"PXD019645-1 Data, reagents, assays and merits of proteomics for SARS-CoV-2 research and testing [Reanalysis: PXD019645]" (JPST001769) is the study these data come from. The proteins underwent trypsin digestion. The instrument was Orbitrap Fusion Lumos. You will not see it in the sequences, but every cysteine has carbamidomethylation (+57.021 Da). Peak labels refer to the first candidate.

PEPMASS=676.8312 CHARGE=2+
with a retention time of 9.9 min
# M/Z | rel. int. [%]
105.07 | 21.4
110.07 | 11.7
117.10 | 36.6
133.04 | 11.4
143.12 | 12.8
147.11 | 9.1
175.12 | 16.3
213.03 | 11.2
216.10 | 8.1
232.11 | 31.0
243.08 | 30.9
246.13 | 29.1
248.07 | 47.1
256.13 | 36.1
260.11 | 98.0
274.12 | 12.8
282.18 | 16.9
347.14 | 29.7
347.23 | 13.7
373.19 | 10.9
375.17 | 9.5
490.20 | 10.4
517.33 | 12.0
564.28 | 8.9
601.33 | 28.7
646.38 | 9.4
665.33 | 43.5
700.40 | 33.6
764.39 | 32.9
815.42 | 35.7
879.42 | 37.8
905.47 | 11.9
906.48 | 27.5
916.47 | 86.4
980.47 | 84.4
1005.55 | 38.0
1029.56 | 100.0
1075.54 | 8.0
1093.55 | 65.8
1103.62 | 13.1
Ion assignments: y1+ = 175.12 | y4+ = 564.28 | y5+ = 665.33 | y6+ = 764.39 | y7+ = 879.42 | y8+ = 980.47 | y9+ = 1093.55 | b2+ = 260.11 | b3+ = 373.19 | y5-CH4SO+ = 601.33 | y6-CH4SO+ = 700.40 | y7-CH4SO+ = 815.42 | y8-CH4SO+ = 916.47 | y9-CH4SO+ = 1029.56 | y9-H2O+ = 1075.54 | a2+ = 232.11 | CLT internal = 375.17 | CLTD internal = 490.20 | immonium C(cam) = 133.04
Proposed sequence: VCLTDVTIM[Oxidation]ER
Reliability: confident, 99%
PTMs: oxidation on M9; Theoretical neutral mass: 1351.6476 Da